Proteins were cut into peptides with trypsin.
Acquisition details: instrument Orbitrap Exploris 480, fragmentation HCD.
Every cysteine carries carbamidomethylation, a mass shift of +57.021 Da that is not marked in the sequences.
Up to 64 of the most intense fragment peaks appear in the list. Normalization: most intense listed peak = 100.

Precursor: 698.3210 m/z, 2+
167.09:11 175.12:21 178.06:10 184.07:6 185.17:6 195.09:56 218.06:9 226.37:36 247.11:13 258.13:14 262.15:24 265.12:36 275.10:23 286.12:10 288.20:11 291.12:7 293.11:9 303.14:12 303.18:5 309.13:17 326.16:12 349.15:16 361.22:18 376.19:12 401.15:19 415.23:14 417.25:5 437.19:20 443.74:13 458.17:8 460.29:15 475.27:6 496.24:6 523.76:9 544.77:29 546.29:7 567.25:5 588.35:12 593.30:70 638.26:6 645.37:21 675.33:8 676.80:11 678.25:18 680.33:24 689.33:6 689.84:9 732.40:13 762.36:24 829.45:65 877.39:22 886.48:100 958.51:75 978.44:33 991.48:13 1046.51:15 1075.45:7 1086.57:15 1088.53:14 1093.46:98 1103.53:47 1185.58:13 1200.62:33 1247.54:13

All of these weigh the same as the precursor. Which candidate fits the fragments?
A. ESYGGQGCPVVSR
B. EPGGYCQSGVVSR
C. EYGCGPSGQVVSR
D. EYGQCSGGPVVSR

Candidate C. Matches among the b and y ions: 4 for A, 5 for B, 15 for C and 8 for D.

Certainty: confident, 99%
Assigned peaks: 175.12 is y1; 262.15 is y2; 265.12 is a2; 275.10 is b2-H2O; 293.11 is b2; 361.22 is y3; 415.23 is y8^2+; 443.74 is y9^2+; 460.29 is y4; 523.76 is y10^2+; 588.35 is y5; 645.37 is y6; 732.40 is y7; 829.45 is y8; 886.48 is y9; 1046.51 is y10; 1103.53 is y11